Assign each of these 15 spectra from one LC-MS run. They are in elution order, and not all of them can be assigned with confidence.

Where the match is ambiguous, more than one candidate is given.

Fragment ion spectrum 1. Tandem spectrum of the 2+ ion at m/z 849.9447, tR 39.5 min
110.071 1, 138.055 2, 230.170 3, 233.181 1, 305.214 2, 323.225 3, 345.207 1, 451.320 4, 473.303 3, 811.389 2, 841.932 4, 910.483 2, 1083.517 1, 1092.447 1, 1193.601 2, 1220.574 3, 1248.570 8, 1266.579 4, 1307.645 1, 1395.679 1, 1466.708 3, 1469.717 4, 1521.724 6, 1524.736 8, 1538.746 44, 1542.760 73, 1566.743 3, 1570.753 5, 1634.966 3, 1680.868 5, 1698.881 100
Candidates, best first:
1. [+304.2071]-SNGPENWHK[+304.2071] + a sodium ion in place of a proton (+21.982 Da) (site open) (0.40)
Fragment ions:
110.07 H immonium
305.21 whole tag
451.32 y1
811.39 b5
1193.60 y7
1220.57 a8
1248.57 b8
1307.65 y8
1698.88 parent

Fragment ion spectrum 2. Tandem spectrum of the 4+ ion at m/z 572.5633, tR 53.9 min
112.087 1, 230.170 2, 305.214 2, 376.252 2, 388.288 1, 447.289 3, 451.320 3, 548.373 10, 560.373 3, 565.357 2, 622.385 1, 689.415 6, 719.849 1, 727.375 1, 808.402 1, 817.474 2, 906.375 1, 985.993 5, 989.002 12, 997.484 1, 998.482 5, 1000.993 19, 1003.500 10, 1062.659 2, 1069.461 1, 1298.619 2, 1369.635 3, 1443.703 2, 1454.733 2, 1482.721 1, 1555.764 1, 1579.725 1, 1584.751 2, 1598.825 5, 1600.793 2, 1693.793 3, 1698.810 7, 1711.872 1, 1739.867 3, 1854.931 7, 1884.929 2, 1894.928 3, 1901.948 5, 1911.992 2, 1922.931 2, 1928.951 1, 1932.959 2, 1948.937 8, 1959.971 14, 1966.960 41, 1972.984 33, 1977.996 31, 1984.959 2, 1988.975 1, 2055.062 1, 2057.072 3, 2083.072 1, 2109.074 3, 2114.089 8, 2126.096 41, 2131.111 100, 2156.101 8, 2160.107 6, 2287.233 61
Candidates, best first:
1. [+304.2071]-AALEQPC[+57.0215]EGSLTRPK[+304.2071] with a sodium ion in place of a proton (+21.982 Da); the site is not settled (0.40)
Fragment ions:
112.09 R-NH3 immonium
305.21 whole tag
376.25 b1
447.29 b2
451.32 y1
548.37 y2
560.37 b3
689.42 b4
727.38 y10-NH3²⁺
817.47 b5
1062.66 y7
1369.64 b10
1454.73 a11
1482.72 b11
1598.83 y11
1711.87 a13
1739.87 b13
1911.99 y14
2287.23 parent

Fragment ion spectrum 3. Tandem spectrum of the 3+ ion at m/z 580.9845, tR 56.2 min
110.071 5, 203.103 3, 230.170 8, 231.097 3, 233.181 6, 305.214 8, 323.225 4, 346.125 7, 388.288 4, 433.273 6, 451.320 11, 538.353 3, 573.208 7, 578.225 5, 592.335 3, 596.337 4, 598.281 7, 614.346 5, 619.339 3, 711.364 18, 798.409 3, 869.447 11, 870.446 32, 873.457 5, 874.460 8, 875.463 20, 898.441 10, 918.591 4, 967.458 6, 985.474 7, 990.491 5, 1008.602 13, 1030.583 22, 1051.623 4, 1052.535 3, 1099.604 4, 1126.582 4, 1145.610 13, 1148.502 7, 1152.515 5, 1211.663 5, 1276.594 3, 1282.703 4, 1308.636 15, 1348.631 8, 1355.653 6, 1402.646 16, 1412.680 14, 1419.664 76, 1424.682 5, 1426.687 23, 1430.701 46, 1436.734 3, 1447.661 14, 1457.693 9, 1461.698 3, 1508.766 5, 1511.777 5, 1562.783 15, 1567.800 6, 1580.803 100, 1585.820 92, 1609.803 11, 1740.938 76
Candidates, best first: no confident match

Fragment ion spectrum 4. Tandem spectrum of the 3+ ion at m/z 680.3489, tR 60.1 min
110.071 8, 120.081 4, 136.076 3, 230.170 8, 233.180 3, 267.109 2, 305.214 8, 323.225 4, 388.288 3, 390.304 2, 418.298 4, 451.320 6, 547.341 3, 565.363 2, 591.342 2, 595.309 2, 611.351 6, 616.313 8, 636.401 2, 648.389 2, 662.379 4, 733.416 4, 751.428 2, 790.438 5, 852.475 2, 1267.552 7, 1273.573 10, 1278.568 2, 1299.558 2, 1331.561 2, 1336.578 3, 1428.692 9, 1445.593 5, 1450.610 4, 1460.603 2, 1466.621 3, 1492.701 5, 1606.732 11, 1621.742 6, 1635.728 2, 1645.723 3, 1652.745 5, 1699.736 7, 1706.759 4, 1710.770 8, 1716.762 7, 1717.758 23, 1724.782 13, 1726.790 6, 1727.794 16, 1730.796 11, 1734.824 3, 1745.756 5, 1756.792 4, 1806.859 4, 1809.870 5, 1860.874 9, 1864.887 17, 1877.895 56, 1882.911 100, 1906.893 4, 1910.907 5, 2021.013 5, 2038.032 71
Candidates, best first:
1. [+304.2071]-LETLSNQNSDC[+57.0215]K[+304.2071] and a sodium ion in place of a proton (+21.982 Da), position not fixed by the fragments (0.40)
Fragment ions:
305.21 whole tag
390.30 a1
418.30 b1
451.32 y1
547.34 b2
611.35 y2
648.39 b3
1278.57 y8
1428.69 b10
1492.70 y10
1621.74 y11

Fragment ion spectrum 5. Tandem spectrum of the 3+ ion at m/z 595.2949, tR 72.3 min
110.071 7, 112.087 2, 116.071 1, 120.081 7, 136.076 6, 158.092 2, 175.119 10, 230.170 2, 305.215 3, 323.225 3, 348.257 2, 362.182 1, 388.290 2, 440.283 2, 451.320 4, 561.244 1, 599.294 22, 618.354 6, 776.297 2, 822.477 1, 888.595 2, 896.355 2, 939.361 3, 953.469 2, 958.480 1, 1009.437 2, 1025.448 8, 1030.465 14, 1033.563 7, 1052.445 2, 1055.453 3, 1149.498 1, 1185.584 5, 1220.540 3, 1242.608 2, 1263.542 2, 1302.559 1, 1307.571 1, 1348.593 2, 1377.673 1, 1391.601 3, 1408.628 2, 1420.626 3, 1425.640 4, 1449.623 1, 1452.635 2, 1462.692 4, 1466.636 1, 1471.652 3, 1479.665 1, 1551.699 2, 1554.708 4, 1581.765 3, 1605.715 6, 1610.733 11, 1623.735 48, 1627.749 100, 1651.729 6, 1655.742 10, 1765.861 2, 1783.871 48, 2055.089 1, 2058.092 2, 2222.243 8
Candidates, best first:
1. [+304.2071]-AGAGGPLYGDGYGFR with a sodium ion in place of a proton (+21.982 Da); the site is not settled (0.40)
Fragment ions:
112.09 R-NH3 immonium
120.08 F immonium
136.08 Y immonium
158.09 y1-NH3
175.12 y1
305.22 whole tag
348.26 a1
362.18 y3-NH3
599.29 y5
618.35 b5
776.30 y7-NH3
939.36 y8-NH3
1052.45 y9-NH3
1149.50 y10-NH3
1185.58 b10
1242.61 b11
1263.54 y12-NH3
1391.60 y14-NH3
1408.63 y14
1462.69 b13
1783.87 parent

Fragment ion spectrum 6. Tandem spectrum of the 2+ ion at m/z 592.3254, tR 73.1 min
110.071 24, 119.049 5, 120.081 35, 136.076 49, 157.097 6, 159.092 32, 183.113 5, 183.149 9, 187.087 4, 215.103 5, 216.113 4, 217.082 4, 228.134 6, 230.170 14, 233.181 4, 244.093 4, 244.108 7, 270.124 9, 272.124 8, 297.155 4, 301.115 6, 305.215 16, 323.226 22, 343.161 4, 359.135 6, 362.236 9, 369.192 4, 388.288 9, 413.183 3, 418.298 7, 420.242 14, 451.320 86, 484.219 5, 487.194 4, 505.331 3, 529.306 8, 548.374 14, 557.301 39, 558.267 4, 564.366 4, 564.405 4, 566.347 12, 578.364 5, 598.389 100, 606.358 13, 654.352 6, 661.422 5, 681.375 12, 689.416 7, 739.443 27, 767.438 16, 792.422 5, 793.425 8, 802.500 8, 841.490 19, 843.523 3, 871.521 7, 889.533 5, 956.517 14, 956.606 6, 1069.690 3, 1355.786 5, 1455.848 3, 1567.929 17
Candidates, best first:
1. AGVDGWFK[+304.2071] (0.95)
Mods: a TMTpro tag on K8
Chemical formula: C50[13C]7H83N11[15N]2O14
Bonds covered: 4 of 7
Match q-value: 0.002
Order not shown by the fragments: A1-V3, G5-W6
Fragment ions:
120.08 F immonium
159.09 W immonium
228.13 b3
272.12 GVD internal
305.22 whole tag
343.16 b4
359.14 DGW internal
451.32 y1
598.39 y2
767.44 y3-NH3
841.49 y4
956.52 y5

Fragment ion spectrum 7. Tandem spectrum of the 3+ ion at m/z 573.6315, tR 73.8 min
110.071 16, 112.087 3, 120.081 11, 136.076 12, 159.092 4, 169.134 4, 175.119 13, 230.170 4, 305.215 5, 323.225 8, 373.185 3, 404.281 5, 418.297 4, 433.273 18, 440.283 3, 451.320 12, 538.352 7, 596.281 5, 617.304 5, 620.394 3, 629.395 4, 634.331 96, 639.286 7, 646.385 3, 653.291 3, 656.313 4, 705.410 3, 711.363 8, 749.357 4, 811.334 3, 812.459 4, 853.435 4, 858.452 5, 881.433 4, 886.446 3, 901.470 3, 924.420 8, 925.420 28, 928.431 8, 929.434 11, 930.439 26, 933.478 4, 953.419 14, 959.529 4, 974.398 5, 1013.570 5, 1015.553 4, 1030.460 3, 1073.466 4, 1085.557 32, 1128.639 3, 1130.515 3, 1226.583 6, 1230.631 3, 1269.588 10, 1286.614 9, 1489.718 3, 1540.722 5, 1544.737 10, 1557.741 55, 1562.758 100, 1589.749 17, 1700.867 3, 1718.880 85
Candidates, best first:
1. [+304.2071]-QPVVYGDPFQSR and a sodium ion in place of a proton (+21.982 Da), position not fixed by the fragments (0.40)
Fragment ions:
112.09 R-NH3 immonium
120.08 F immonium
136.08 Y immonium
175.12 y1
305.22 whole tag
373.19 y3-NH3
433.27 b1
617.30 y5-NH3
629.40 b3
634.33 y5
653.29 PVVYGD[+21.9819] internal
811.33 y7-NH3
974.40 y8-NH3
1073.47 y9-NH3
1085.56 b7
1269.59 y11-NH3
1286.61 y11
1718.88 parent

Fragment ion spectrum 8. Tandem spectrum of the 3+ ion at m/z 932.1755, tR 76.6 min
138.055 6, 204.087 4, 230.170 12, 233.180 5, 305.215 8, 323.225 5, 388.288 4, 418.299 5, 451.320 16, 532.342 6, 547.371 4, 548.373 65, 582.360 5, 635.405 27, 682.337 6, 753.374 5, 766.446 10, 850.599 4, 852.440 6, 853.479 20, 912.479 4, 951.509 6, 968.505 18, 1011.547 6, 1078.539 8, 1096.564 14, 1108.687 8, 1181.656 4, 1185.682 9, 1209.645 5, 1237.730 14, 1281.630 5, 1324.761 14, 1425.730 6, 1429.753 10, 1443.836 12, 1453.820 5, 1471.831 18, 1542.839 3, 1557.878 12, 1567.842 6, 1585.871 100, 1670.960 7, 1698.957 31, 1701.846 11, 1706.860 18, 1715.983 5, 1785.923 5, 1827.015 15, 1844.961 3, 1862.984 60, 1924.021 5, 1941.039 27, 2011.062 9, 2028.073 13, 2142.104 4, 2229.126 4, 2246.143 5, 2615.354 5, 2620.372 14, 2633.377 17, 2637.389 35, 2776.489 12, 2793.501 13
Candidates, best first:
1. [+304.2071]-LK[+304.2071]EEESFNIQN[+0.9840]SMSPK[+304.2071] (0.99)
Mods: a TMTpro tag on the N-terminus, a TMTpro tag on K2, deamidation on N11 and a TMTpro tag on K16
Chemical formula: C104[13C]21H203N23[15N]6O39S
Bonds covered: 14 of 15
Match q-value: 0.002
Protein: Chondroitin sulfate proteoglycan 5 (Cspg5, Q9ERQ6)
Organism: Rattus norvegicus
Order not shown by the fragments: none
Fragment ions:
305.22 whole tag
418.30 b1
451.32 y1
548.37 y2
635.41 y3
766.45 y4
850.60 b2
853.48 y5
968.51 y6
1096.56 y7
1108.69 b4
1209.65 y8
1237.73 b5
1324.76 b6
1443.84 a7
1453.82 b7-H2O
1471.83 b7
1557.88 a8
1585.87 b8
1670.96 a9
1698.96 b9
1827.02 b10
1924.02 b11-H2O
2011.06 b12-H2O
2142.10 b13-H2O
2229.13 b14-H2O

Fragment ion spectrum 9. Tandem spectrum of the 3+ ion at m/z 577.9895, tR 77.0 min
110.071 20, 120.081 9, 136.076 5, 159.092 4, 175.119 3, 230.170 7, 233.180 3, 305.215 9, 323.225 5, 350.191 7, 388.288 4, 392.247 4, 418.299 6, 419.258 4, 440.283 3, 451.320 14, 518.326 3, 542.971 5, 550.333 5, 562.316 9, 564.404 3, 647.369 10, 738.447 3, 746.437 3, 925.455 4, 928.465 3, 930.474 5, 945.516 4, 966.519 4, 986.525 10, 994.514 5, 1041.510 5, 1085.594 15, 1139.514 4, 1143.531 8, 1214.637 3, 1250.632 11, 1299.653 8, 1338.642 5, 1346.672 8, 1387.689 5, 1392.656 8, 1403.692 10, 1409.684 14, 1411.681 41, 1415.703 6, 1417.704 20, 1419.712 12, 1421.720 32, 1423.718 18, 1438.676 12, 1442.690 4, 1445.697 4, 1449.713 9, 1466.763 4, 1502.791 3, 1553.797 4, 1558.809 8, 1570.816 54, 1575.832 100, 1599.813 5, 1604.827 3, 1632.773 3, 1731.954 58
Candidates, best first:
1. [+304.2071]-NVEVPEWTK[+304.2071] with a sodium ion in place of a proton (+21.982 Da) (unlocalised) (0.40)
Fragment ions:
159.09 W immonium
305.22 whole tag
419.26 b1
451.32 y1
518.33 b2
647.37 b3
738.45 y3
746.44 b4
966.52 a6
986.53 y5
994.51 b6
1085.59 y6
1214.64 y7
1731.95 parent

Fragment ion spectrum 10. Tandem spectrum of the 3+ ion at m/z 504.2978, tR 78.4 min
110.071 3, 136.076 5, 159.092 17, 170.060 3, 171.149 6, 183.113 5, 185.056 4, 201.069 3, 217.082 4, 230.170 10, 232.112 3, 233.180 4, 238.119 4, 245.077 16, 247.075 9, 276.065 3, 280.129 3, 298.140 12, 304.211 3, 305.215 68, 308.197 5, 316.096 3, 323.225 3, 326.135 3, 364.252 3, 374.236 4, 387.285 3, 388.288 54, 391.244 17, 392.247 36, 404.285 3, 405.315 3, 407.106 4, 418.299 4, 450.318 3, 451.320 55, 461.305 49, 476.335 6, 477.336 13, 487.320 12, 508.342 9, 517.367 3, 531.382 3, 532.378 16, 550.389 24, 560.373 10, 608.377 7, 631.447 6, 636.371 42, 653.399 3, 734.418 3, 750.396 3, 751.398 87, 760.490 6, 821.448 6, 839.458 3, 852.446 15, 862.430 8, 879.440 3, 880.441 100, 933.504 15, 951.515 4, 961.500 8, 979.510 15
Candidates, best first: unassigned

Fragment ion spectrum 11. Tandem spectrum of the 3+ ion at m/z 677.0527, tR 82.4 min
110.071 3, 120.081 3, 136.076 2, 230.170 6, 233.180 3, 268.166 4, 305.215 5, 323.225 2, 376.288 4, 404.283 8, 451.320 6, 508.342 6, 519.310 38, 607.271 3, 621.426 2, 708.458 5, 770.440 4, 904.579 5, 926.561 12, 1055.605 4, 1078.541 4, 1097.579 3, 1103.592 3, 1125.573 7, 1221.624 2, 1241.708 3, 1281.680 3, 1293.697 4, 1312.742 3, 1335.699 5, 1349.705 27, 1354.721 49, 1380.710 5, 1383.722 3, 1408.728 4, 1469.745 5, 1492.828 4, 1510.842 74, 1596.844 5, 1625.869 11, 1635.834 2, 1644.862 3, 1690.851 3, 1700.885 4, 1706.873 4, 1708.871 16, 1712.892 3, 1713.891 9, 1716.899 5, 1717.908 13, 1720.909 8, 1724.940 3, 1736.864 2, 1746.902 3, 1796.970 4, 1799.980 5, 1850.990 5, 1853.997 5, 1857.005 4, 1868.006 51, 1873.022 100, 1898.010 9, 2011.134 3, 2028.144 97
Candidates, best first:
1. [+304.2071]-VDPTASVEPVSLGK[+304.2071] with a sodium ion in place of a proton (+21.982 Da) (unlocalised) (0.90)
Protein: G protein-regulated inducer of neurite outgrowth 1 (Gprin1, A0A8I6AJM0)
Organism: Rattus norvegicus
Fragment ions:
305.22 whole tag
376.29 a1
404.28 b1
451.32 y1
508.34 y2
519.31 b2
607.27 PTASVE[+21.9819] internal
621.43 y3
708.46 y4
770.44 b5-H2O
904.58 y6
1055.61 y7
1097.58 a8
1125.57 b8
1241.71 y9
1312.74 y10
1408.73 b11
1492.83 y12-H2O
1510.84 y12
1625.87 y13

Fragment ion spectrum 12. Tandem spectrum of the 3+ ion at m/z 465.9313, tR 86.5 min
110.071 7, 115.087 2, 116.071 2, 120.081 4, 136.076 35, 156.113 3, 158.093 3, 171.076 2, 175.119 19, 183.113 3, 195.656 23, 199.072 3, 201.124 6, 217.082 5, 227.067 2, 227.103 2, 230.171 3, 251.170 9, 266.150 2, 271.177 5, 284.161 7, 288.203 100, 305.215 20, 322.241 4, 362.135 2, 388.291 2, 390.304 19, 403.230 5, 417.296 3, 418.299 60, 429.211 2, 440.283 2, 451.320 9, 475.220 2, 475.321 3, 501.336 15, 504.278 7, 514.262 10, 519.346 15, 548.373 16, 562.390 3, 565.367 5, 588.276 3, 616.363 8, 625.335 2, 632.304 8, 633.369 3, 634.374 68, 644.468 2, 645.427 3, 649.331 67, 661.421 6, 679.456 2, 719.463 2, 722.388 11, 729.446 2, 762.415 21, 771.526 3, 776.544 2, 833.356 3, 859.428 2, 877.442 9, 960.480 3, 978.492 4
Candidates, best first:
1. [+304.2071]-ITDLYT[-18.0106]DLR (0.45)
Fragment ions:
136.08 Y immonium
158.09 y1-NH3
171.08 T[-18.0106]D-CO internal
175.12 y1
199.07 T[-18.0106]D internal
217.08 TD internal
271.18 y2-NH3
288.20 y2
305.22 whole tag
362.14 YT[-18.0106]D internal
390.30 a1
403.23 y3
418.30 b1
475.22 DLYT[-18.0106] internal
501.34 b2-H2O
519.35 b2
616.36 b3-H2O
632.30 y5-NH3
634.37 b3
649.33 y5
729.45 b4-H2O
762.42 y6
859.43 y7-H2O
877.44 y7
960.48 y8-H2O
978.49 y8

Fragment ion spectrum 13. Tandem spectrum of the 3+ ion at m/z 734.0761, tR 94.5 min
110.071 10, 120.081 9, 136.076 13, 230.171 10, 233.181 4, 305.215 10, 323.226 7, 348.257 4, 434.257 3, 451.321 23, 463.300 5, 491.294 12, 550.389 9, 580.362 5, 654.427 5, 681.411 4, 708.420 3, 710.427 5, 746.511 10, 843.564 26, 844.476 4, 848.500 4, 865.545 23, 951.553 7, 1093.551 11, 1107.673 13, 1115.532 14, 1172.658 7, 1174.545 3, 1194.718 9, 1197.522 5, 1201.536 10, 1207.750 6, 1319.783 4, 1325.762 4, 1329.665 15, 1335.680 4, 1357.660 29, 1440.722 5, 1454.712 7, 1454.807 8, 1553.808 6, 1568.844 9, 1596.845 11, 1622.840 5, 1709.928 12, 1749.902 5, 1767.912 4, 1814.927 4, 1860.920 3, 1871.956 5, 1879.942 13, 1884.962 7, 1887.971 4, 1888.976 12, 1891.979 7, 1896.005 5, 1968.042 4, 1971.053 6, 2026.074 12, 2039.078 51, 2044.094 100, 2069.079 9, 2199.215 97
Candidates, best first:
1. [+304.2071]-WIGSETDLEPPVVK[+304.2071], carrying a sodium ion in place of a proton (+21.982 Da) at an undetermined site (0.90)
Protein: Protein phosphatase 1 regulatory subunit 12A (Ppp1r12a, Q10728)
Organism: Rattus norvegicus
Fragment ions:
305.22 whole tag
451.32 y1
463.30 a1
491.29 b1
550.39 y2
746.51 y4
843.56 y5
1093.55 b7
1107.67 y7
1329.67 a9
1357.66 b9
1454.71 b10
1596.85 y12
1709.93 y13
1749.90 b13

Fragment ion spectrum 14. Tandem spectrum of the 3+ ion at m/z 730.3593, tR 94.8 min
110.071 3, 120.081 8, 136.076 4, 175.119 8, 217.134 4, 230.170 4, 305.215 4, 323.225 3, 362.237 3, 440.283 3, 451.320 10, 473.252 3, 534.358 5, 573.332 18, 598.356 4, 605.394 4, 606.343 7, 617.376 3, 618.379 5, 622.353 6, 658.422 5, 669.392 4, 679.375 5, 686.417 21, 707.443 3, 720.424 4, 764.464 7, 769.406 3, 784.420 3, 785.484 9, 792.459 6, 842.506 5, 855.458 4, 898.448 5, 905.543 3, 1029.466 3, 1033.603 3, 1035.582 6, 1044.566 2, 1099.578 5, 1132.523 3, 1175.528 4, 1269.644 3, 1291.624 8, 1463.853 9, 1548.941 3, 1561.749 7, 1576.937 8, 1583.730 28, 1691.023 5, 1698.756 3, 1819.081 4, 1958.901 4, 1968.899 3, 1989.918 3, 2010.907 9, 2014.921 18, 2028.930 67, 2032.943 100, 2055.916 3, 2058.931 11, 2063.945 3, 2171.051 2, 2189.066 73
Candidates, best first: unidentified

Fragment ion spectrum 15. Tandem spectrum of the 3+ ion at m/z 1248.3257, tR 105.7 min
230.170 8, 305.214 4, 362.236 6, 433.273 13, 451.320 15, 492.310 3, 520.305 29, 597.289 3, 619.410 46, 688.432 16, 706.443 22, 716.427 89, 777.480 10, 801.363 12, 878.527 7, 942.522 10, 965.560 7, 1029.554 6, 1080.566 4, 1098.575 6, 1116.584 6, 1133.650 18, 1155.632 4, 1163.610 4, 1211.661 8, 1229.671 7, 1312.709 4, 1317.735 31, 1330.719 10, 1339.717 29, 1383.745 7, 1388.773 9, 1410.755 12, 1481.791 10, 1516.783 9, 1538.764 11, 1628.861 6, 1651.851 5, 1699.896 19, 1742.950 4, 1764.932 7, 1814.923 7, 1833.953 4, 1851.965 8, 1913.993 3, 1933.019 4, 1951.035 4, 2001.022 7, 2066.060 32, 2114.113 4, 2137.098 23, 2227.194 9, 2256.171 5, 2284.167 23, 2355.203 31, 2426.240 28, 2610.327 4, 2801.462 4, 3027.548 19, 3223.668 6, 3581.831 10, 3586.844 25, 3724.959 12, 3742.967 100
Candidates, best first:
1. [+304.2071]-GASPVPESSLTADLLSVDAFAAPSPASTASPAK[+304.2071], carrying a sodium ion in place of a proton (+21.982 Da) at an undetermined site (0.90)
Fragment ions:
305.21 whole tag
362.24 b1
433.27 b2
451.32 y1
492.31 a3
520.31 b3
597.29 PVPESS internal
619.41 y3
688.43 y4-H2O
706.44 y4
716.43 b5
777.48 y5
878.53 y6
942.52 b7
965.56 y7
1029.55 b8
1098.58 b9-H2O
1116.58 b9
1133.65 y9
1211.66 b10-H2O
1229.67 b10
1312.71 b11-H2O
1317.74 y11
1330.72 b11
1383.75 b12-H2O
1388.77 y12
1516.78 b13
1742.95 b15
1814.92 y16
1913.99 y17
2001.02 y18
2066.06 b18
2114.11 y19
2137.10 b19
2227.19 y20
2256.17 a20
2284.17 b20
2355.20 b21
2426.24 b22
2610.33 b24
2801.46 y26
3027.55 y28
3223.67 y30
3742.97 parent

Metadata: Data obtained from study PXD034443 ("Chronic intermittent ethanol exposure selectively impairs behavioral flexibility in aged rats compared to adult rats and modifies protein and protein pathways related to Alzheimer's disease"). Material from Rattus norvegicus was analysed. Conditions of this sample: material: hippocampus; time: young adult (8 weeks old at start); tmt mix: ethanol gavage and water gavage rats; fraction: 2. Protein digestion was performed with trypsin. Instrument used: Q Exactive HF.